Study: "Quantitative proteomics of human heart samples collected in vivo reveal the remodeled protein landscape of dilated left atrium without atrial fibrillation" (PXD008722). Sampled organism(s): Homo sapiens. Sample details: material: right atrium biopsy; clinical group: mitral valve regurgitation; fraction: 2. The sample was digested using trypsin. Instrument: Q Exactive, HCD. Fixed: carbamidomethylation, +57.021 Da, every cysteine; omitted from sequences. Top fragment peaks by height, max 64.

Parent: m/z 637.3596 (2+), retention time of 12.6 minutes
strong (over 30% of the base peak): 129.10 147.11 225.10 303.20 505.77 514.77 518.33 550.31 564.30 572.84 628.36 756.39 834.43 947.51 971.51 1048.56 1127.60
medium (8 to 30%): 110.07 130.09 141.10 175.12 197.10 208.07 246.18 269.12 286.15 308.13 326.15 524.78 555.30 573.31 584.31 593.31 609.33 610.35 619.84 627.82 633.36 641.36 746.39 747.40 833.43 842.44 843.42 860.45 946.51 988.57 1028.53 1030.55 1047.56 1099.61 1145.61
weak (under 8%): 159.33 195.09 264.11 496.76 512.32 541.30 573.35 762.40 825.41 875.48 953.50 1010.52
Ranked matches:
1. ERLLEDSKGVK - 0.99
Calculated monoisotopic mass: 1272.7038 Da
Precursor error: +0.7 ppm
Explained intensity: 54%
Bond coverage: 10 of 10
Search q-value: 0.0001
Source protein: Dystrophin (DMD, P11532)
Location: 2722-2732
Species: Homo sapiens
Precursor neutral mass: 1272.705 Da
Residues the ladder does not order: none
Labelled peaks: y1-H2O 129.10, y1-NH3 130.09, y1 147.11, y2 246.18, b2-NH3 269.12, b2 286.15, y3 303.20, b9-H2O(2+) 505.77, b4 512.32, b9(2+) 514.77, y5 518.33, b10-H2O(2+) 555.30, b10(2+) 564.30, y10(2+) 572.84, precursor-H2O(2+) 628.36, y6 633.36, b5 641.36, b6 756.39, y7 762.40, b7-H2O 825.41, b7 843.42, y8 875.48, b8-H2O 953.50, b8 971.51, y9 988.57, b9-H2O 1010.52, b9 1028.53, a10 1099.61, b10 1127.60
Likely interfering peptide: SHTLSHASYLR/2 at m/z 636.33, with y1 175.12, b2 225.10, b3 326.15, y5 609.33, y6 746.39, y7 833.43, y8 946.51, y9 1047.56